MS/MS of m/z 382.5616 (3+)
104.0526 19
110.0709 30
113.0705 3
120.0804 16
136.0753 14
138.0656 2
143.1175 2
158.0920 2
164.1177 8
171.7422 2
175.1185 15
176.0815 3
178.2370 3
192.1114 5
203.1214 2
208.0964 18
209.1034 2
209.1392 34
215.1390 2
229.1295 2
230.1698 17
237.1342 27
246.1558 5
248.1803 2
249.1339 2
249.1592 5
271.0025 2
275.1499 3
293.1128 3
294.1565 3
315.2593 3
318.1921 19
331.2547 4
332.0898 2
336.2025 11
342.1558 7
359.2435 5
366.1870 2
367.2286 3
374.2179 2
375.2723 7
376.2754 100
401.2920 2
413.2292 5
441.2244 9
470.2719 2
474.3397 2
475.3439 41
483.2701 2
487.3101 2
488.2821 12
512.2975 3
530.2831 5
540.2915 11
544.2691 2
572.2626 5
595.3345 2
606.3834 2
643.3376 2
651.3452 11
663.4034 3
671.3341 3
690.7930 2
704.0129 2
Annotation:
- 376.28: y1 +K[+229.1629]
- 475.34: y2 +V
- 606.38: y3 +M
- 663.40: y4 +G
- 237.13: b2 +HV
- 336.20: b3 +V
- 483.27: b4 +F
- 540.29: b5 +G
- 671.33: b6 +M
- 318.19: b3-H2O
- 209.14: a2
- 512.30: a5
- 643.34: a6
- 104.05: imm. M
- 110.07: imm. H
- 120.08: imm. F
- 230.17: whole tag
Proposed peptide: HVVFGMVK[+229.1629]
P(correct): 0.99
Mods: a TMT 6/10/11-plex tag on K8
Molecular formula: C51[13C]4H89N12[15N]O11S
Measured neutral mass: 1144.663 Da

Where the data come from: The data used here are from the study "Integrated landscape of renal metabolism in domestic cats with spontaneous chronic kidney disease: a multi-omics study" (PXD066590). Organism: Felis catus. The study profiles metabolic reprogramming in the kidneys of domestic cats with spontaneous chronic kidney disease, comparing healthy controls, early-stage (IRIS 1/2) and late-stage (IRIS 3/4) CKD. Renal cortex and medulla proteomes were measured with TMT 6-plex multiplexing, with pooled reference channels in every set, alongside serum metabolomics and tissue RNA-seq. Sample conditions: material: kidney medulla. For digestion, trypsin was used. The peptides were measured on Orbitrap Fusion Lumos.